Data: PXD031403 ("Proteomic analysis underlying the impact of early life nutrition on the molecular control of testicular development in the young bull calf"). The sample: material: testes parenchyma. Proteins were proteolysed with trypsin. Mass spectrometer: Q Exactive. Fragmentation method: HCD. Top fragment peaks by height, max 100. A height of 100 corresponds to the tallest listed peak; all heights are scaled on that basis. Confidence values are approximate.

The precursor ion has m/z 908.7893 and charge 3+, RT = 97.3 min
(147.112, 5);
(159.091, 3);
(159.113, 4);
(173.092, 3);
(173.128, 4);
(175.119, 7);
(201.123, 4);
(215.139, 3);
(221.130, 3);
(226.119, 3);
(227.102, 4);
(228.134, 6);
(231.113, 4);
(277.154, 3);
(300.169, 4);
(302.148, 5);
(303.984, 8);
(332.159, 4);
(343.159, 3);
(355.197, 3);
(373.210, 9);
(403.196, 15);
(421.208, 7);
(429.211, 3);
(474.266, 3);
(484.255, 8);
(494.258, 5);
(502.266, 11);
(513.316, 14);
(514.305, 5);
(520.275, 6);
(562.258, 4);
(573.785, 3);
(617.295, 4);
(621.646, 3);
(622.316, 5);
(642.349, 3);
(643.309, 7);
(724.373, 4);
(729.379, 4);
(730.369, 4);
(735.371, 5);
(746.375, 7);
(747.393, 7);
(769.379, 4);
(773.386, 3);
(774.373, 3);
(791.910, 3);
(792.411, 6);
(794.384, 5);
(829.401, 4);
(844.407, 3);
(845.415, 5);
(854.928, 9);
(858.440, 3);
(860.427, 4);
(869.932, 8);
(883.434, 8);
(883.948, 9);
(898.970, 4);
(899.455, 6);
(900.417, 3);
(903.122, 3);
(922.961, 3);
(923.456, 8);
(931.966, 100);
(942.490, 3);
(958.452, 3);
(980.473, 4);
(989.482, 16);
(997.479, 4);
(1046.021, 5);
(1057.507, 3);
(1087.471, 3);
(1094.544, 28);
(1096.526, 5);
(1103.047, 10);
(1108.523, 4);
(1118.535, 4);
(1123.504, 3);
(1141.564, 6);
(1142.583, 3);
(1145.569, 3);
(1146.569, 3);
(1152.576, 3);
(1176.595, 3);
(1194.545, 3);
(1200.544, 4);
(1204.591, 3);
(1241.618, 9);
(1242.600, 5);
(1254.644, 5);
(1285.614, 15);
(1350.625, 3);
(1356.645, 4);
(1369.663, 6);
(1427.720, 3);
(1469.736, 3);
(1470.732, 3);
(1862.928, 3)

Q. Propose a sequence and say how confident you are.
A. ATFTVNLDPGPLEQFPHSMEPQLR (high, 99%)

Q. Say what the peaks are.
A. 173.092: b2, 173.128: internal-TV-28, 175.119: y1, 201.123: internal-TV, 226.119: internal-PQ, 227.102: internal-EP, 228.134: internal-NL, 302.148: b3-18, 343.159: internal-NLD, 403.196: b4-18, 421.208: b4, 494.258: internal-PGPLE, 502.266: b5-18, 513.316: y4, 520.275: b5, 617.295: b6-17, 622.316: internal-PGPLEQ, 642.349: y5, 729.379: b7-18, 730.369: b7-17, 747.393: b7, 773.386: y6, 844.407: b8-18, 845.415: b8-17, 854.928: y14^2, 860.427: y7, 883.434: y15^2, 903.122: prec-17^3, 922.961: y16-18^2, 923.456: y16-17^2, 931.966: y16^2, 980.473: y8-17, 989.482: y17^2, 997.479: y8, 1046.021: y18^2, 1094.544: y9, 1096.526: b11-17, 1103.047: y19^2, 1152.576: y20^2, 1241.618: y10, 1369.663: y11, 1862.928: y16

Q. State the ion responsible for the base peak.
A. m/z 931.966 = y16^2; the last 16 residues (PGPLEQFPHSMEPQLR), charge 2+.

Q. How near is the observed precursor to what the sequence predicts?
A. By calculation the m/z is 908.7865, which means an error of +3.1 ppm.

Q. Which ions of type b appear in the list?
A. b2, b4, b5 and b7.

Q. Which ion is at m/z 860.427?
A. m/z 860.427 is due to y7, that is, the last 7 residues (SMEPQLR), charge 1+.